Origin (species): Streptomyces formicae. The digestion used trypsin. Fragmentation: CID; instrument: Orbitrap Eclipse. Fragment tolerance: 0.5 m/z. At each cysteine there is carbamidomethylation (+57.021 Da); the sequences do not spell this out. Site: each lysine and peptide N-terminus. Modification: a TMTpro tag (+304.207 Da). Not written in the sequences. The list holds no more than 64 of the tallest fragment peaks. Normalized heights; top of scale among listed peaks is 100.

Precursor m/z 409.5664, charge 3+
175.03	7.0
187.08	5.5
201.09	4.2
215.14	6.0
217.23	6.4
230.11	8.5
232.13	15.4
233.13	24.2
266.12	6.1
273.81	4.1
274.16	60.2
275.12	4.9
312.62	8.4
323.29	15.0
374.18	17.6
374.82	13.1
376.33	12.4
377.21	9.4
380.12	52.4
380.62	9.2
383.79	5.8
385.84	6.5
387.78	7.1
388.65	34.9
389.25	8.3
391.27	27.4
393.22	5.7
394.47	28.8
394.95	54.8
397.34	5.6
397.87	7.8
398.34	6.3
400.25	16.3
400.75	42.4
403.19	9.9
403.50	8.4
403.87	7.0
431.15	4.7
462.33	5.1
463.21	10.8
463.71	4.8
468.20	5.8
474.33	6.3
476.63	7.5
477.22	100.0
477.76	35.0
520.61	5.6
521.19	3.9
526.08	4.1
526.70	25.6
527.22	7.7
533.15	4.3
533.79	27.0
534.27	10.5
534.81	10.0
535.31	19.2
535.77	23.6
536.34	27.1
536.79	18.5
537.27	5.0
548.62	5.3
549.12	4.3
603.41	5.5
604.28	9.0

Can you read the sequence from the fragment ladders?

For precursor m/z 409.5664 and charge 3+: neutral mass 1225.677 Da.

Start at 19.018 (water plus a proton) and follow the y series from the C-terminus:
y1 175.03: +156.01 = R
y2 274.16: +99.13 = V
y3 403.19: +129.03 = E
y4 474.33: +71.14 = A
y5 603.41: +129.08 = E
From the last y ion up to MH+: 623.27 = a gap consistent with R + Y, after taking off the terminal +304.21

Sequence with mass gaps: [623.27]EAEVR.

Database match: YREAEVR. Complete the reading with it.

623.27 = [TMTpro]-YR (calculated 623.372)
Whole peptide: calculated 1225.674 Da, measured 1225.677.

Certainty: high
Marked peaks: {"175.03": "y1", "274.16": "y2", "403.19": "y3", "474.33": "y4", "603.41": "y5", "380.12": "y6++", "477.22": "b5++", "526.70": "b6++"}